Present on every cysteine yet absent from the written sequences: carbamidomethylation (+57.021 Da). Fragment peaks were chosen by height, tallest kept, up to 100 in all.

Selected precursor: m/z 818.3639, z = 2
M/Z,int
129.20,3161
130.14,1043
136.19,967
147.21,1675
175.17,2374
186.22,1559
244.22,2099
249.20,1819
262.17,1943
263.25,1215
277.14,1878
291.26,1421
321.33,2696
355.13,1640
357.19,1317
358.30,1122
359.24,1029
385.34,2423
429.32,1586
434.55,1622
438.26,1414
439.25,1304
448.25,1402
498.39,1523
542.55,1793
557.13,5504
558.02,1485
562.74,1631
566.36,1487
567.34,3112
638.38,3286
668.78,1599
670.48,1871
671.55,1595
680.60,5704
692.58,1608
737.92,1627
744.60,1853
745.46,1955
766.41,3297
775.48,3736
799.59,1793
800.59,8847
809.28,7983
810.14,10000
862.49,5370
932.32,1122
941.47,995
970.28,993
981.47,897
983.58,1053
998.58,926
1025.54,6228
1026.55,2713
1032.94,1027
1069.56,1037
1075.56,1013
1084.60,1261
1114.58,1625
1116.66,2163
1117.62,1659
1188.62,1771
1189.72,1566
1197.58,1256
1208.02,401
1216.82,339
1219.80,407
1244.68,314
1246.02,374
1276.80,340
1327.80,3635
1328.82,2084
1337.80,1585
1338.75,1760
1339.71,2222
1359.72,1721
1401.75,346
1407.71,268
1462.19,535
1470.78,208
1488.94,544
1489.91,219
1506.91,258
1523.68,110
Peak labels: 136.19 -> Imm-Y, 175.17 -> y1, 249.20 -> a2, 277.14 -> b2, 448.25 -> b4, 567.34 -> y5, 638.38 -> y6, 680.60 -> y12^2+, 775.48 -> y7, 809.28 -> parent-18^2+, 862.49 -> y8, 981.47 -> b8-17, 998.58 -> b8, 1025.54 -> y9, 1026.55 -> y9 13C, 1069.56 -> b9, 1188.62 -> y10, 1189.72 -> y10 13C, 1359.72 -> y12, 1470.78 -> y13-18
Assignment: FEGNYYSHASSFAR, secure
Modifications: none
Formula: C74H98N20O23
Calculated mass: 1634.7114 Da
Mass error: +1.1 ppm
Share of listed intensity explained: 33%
Bonds covered: 8 of 13
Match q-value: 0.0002
Order not fixed by the main ion series: F1-E2, G3-N4, S10-A13

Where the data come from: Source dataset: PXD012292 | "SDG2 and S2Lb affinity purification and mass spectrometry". Sample species: Arabidopsis thaliana. Experimental condition: material: seedlings; time: 10 days old. Protease used: trypsin. Note that the instrument was Orbitrap Fusion. Fragments were measured at unit resolution, so match them within 0.5 m/z.